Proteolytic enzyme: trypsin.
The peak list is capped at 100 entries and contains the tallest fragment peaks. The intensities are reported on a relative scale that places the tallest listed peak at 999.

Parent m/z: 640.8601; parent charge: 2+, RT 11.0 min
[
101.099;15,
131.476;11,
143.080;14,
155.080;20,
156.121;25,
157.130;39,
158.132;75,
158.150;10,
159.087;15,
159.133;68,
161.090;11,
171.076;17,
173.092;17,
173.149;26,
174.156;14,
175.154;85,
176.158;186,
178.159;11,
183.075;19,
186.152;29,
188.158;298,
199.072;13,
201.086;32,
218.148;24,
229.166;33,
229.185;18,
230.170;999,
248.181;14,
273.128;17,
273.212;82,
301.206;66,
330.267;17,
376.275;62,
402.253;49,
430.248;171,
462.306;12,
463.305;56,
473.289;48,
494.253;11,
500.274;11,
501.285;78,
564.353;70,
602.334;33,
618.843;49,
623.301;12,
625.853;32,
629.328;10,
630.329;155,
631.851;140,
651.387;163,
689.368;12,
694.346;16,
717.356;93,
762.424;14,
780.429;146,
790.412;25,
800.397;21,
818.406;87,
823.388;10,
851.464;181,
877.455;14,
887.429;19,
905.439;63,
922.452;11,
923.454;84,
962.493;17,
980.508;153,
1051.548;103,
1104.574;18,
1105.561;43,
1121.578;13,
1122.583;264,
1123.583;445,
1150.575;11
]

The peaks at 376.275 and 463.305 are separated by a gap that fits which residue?
The residue mass of serine (S) is 87.032, which matches the gap of 87.030.

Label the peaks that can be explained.
230.170: cleaved tag
273.212: a1
301.206: b1
376.275: y1
402.253: a2
430.248: b2
463.305: y2
473.289: a3
501.285: b3
564.353: y3
602.334: a4
630.329: b4
631.851: p-H2O++
651.387: y4
689.368: a5
717.356: b5
762.424: y5-H2O
780.429: y5
790.412: a6
800.397: b6-H2O
818.406: b6
851.464: y6
887.429: b7-H2O
905.439: b7
962.493: y7-H2O
980.508: y7

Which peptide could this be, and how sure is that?
[+229.1629]-AEAESTSK[+229.1629] (prob. 99%)

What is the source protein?
Uncharacterized protein (HaLaN_17091, A0A699ZBI0, Haematococcus lacustris), residues 172 to 179.

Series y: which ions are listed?
y1, y2, y3, y4, y5, y6 and y7.

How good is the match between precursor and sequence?
theoretical_mz=640.8585; error=+2.4 ppm.

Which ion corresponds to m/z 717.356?
Peak m/z 717.356 -> b5: the first 5 residues (AEAES), charge 1+.